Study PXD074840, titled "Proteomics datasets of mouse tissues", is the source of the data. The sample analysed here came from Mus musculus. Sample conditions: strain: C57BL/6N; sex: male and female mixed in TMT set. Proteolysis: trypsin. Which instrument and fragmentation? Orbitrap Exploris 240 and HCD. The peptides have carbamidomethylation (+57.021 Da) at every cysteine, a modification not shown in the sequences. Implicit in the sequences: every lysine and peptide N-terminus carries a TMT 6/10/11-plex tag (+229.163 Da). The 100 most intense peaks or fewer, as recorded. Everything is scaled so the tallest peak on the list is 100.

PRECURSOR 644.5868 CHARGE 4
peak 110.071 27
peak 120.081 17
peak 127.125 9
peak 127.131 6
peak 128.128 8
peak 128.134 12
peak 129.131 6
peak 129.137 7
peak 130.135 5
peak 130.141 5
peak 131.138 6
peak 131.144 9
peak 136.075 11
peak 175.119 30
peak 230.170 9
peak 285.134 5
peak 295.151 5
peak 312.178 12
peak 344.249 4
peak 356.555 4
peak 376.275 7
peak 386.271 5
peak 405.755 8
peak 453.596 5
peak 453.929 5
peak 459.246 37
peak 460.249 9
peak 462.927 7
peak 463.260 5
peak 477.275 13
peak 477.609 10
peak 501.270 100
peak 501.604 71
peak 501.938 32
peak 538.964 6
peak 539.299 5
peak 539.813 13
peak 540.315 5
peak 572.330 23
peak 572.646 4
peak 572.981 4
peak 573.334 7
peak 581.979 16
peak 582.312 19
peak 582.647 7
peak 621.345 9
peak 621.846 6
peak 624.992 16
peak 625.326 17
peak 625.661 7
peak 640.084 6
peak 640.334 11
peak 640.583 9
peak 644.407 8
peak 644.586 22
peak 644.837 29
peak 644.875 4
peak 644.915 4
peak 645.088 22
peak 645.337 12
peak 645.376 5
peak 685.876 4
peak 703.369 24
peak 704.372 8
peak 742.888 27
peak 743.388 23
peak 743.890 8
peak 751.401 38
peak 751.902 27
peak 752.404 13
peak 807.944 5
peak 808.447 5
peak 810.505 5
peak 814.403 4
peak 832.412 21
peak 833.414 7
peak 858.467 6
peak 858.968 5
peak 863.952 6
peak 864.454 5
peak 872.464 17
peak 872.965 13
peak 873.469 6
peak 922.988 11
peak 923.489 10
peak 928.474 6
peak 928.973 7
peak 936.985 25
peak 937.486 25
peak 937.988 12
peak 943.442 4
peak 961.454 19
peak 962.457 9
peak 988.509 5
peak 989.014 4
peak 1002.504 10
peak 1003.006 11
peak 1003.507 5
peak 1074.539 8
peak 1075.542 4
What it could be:
1. RPVLDREYQDIEEMIFHR | 99%
Elemental formula: C111[13C]4H180N31[15N]O33S
Calculated monoisotopic mass: 2574.3216 Da
Precursor error: -1.4 ppm
Share of listed intensity explained: 90%
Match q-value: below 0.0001
Protein: Amine oxidase [copper-containing] 3 (Aoc3, O70423)
Protein positions: 169-186
Taxon: Mus musculus
Residues the ladder does not order: P2-D5, R6-Q9
Annotation: b10+++ at 501.270; b10+++ isotope at 501.604; b10++ at 751.401; y3 at 459.246; b10+++ 2nd isotope at 501.938; y1 at 175.119; precursor++++ isotope at 644.837; imm(H) at 110.071; b10-NH3++ at 742.888; b10++ isotope at 751.902; b13++ isotope at 937.486; b13++ at 936.985; y5 at 703.369; y4 at 572.330; b10-NH3++ isotope at 743.388; precursor++++ at 644.586; precursor++++ 2nd isotope at 645.088; y6 at 832.412; y7 at 961.454; b12+++ isotope at 582.312; b12++ at 872.464; imm(F) at 120.081; b13+++ isotope at 625.326; b12+++ at 581.979; b13+++ at 624.992; b12++ isotope at 872.965; b10++ 2nd isotope at 752.404; b7-NH3++ at 539.813; reporter ion at 128.134; b13++ 2nd isotope at 937.988; y2 at 312.178; precursor++++ 3rd isotope at 645.337; imm(Y) at 136.075; precursor-NH3++++ at 640.334; b14++ isotope at 1003.006; b14++ at 1002.504; precursor-NH3++++ isotope at 640.583; reporter ion at 127.125; y7 isotope at 962.457; y3 isotope at 460.249; tag ion at 230.170; reporter ion at 131.144; b8-NH3++ at 621.345; y8 at 1074.539; reporter ion at 128.128; b10-NH3++ 2nd isotope at 743.890; b5++ at 405.755; y5 isotope at 704.372; b9+++ at 462.927; b13+++ 2nd isotope at 625.661; reporter ion at 129.137; b13-NH3++ isotope at 928.973; y6 isotope at 833.414; b12+++ 2nd isotope at 582.647; y4 isotope at 573.334; reporter ion at 127.131; b12++ 2nd isotope at 873.469; precursor-H2O++++ at 640.084; reporter ion at 131.138; b12-NH3++ at 863.952; b8-NH3++ isotope at 621.846; b13-NH3++ at 928.474; reporter ion at 129.131; b11+++ at 538.964; b11+++ isotope at 539.299; b7-NH3++ isotope at 540.315; reporter ion at 130.135; b14++ 2nd isotope at 1003.507; b1 at 386.271; b12-NH3++ isotope at 864.454; b9+++ isotope at 463.260; b11++ isotope at 808.447; b5 at 810.505; b11++ at 807.944; reporter ion at 130.141; y2-NH3 at 295.151; int FH at 285.134; y6-H2O at 814.403; y8 isotope at 1075.542; y7-H2O at 943.442